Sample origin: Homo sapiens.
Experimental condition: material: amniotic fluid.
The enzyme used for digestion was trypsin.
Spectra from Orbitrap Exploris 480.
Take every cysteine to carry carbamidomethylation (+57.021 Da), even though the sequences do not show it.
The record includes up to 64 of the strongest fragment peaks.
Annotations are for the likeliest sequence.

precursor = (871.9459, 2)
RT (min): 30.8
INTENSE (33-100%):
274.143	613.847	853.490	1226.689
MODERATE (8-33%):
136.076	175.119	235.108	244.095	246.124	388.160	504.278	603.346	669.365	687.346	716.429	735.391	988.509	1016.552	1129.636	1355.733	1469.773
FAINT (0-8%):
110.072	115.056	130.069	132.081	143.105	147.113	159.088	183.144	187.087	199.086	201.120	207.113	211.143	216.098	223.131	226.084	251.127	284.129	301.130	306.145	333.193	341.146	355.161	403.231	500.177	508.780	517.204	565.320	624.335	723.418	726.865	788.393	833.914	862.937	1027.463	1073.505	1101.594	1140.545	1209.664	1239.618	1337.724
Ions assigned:
175.12,y1
403.23,y3
504.28,y4
603.35,y5
716.43,y6
853.49,y7
1016.55,y8
508.78,y8^2
1129.64,y9
565.32,y9^2
1226.69,y10
613.85,y10^2
1355.73,y11
1469.77,y12
735.39,y12^2
388.16,b3
517.20,b4
1027.46,b8
1140.55,b9
1239.62,b10
1209.66,y10-17
1337.72,y11-18
669.37,y11-18^2
500.18,b4-17
246.12,a2
862.94,prec-18^2
211.14,int PL
216.10,int NE-28
226.08,int NE-18
244.10,int NE
301.13,int WN
341.15,int NEP
723.42,int PLYHLV
110.07,immonium H
136.08,immonium Y
Likeliest peptide: SWNEPLYHLVTEVR
Confidence: 0.99
Mass error: -0.9 ppm | Intensity explained: 73% | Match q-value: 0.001 | Precursor neutral mass: 1741.877 Da | Order taken from the database: S1-W2, E12-V13
Apparently also in the isolation window: YAASSYLSLTPEQWK (2+, m/z 872.43): y1 147.11, b2 235.11, b3 306.15, y2 333.19, y5 687.35, y6 788.39, y8 988.51, y9 1101.59